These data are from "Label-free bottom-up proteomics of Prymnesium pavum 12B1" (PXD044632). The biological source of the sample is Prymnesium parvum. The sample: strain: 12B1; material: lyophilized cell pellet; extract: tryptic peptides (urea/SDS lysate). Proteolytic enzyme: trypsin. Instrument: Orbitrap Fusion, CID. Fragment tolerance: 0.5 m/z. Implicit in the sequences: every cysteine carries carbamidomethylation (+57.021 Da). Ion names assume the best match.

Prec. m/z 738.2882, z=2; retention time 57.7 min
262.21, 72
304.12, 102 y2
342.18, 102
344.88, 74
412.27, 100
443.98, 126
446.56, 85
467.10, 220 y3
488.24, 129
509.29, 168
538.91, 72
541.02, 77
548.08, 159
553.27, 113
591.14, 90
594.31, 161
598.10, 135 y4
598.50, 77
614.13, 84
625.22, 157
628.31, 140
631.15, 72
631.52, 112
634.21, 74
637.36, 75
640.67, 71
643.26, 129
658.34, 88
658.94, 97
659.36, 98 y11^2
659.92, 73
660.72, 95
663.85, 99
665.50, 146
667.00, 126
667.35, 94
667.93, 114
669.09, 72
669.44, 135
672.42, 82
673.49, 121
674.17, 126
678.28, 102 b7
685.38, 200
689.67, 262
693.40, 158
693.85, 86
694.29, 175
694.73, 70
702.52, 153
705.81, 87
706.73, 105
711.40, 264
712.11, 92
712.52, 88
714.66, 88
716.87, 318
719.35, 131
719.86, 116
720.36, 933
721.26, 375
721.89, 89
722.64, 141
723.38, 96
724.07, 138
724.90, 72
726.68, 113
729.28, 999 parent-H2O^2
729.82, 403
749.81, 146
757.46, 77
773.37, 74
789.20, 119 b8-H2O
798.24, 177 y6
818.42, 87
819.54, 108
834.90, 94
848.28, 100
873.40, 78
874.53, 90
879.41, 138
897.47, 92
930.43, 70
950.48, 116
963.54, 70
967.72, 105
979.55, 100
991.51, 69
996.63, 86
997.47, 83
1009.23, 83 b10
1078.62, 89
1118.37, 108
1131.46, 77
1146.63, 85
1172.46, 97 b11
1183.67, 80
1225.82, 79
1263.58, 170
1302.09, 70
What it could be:
- ASSDGEMEAMYER, confident
Modifications: none | Molecular formula: C58H90N16O25S2 | Precursor error: -5.8 ppm | Backbone bonds with an ion: 5 of 12 | Organism: Prymnesium parvum | Stretches of unproven order: A1-S2, S3-M7, E8-A9, E12-R13